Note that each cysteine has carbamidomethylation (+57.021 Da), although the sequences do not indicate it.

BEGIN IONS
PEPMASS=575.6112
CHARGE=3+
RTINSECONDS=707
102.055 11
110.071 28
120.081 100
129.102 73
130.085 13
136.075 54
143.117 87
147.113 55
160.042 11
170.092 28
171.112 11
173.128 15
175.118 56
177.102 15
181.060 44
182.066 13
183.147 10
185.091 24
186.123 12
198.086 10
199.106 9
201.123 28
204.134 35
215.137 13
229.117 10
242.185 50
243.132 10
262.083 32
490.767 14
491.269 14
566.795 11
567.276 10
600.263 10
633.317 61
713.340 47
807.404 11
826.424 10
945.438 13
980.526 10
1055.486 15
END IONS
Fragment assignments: y(1) +R (175.118), y(4) +QCH (600.263), y(5) +I (713.340), y(6) +I (826.424), y(8) +ND (1055.486), y(10)^2+ +PL (633.317), b(2) +NM(ox) (262.083), b(2)-64 (198.086), imm. H (110.071)
Best candidate: NM(ox)PTPLNDIIQCHR
Probability: 0.99
PTMs: oxidation on M2
Molecular formula: C71H117N23O23S2
Theoretical neutral mass: 1723.8134 Da
Precursor mass error: -0.9 ppm
Cleavages seen: 7 of 13
Organism: Dictyostelium discoideum
Residues the ladder does not order: N1-M2, P3-T4, P5-L6, N7-D8, Q11-H13

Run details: The study covers Dictyostelium discoideum and Salmonella enterica subsp. enterica serovar Typhimurium str. 14028S. Proteolysis: trypsin. Mass spectrometer: Q Exactive. Fragmentation method: HCD.